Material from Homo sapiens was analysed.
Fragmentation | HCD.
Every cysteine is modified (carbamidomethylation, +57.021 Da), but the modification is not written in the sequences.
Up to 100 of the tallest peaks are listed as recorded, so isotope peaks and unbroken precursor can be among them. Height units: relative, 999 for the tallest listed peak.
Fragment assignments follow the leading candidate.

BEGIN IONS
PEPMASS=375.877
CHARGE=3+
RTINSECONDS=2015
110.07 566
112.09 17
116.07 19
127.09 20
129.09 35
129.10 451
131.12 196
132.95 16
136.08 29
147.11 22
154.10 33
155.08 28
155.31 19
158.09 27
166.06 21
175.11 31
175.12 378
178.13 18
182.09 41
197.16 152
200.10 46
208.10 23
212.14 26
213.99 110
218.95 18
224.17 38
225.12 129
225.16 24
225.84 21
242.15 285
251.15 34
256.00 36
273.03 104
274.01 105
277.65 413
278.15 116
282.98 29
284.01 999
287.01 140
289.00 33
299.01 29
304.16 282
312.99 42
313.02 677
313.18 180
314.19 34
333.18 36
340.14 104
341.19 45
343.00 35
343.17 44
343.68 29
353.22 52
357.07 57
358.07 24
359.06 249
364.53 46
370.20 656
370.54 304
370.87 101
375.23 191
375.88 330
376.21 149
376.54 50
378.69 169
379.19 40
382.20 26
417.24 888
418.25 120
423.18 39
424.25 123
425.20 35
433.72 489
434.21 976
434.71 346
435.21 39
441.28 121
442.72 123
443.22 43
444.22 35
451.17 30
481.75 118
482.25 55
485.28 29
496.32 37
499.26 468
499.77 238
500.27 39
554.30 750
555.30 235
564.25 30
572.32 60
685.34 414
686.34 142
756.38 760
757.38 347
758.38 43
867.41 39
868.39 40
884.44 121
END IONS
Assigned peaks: y1 at 175.12 | y2 at 304.16 | y3 at 417.24 | y4 at 554.30 | y4^2+ at 277.65 | y5 at 685.34 | y5^2+ at 343.17 | y6 at 756.38 | y6^2+ at 378.69 | y7 at 884.44 | y7^2+ at 442.72 | y8^2+ at 499.26 | b4 at 441.28 | b5 at 572.32 | y1-NH3 at 158.09 | y7-NH3 at 867.41 | y7-H2O^2+ at 433.72 | y7-NH3^2+ at 434.21 | b2-H2O at 224.17 | b2-NH3 at 225.16 | b3-NH3 at 353.22 | b4-NH3 at 424.25 | b4-H2O^2+ at 212.14 | precursor-NH3^3+ at 370.20 | precursor^3+ at 375.88 | internal QA at 200.10 | internal LQ at 242.15 | internal HL at 251.15 | internal LQA at 313.18 | internal AMH at 340.14 | internal LQAM at 444.22 | imm(H) at 110.07 | imm(R-NH3) at 112.09 | y4^2+ iso1 at 278.15 | internal LQA iso1 at 314.19 | y5^2+ iso1 at 343.68 | precursor-NH3^3+ iso1 at 370.54 | precursor-NH3^3+ iso2 at 370.87 | precursor^3+ iso1 at 376.21 | precursor^3+ iso2 at 376.54 | y6^2+ iso1 at 379.19 | y3 iso1 at 418.25 | y7-NH3^2+ iso1 at 434.71 | y7-NH3^2+ iso2 at 435.21 | y7^2+ iso1 at 443.22 | y8^2+ iso1 at 499.77 | y8^2+ iso2 at 500.27 | y4 iso1 at 555.30 | y5 iso1 at 686.34 | y6 iso1 at 757.38 | y6 iso2 at 758.38
Proposed sequence: KLQAMHLER, probability 99%
PTMs: none
Molecular formula: C48H84N16O13S
Matched intensity: 71%
Bond coverage: 8 of 8
Observed mass: 1124.609 Da
Residues whose order the peaks leave open: none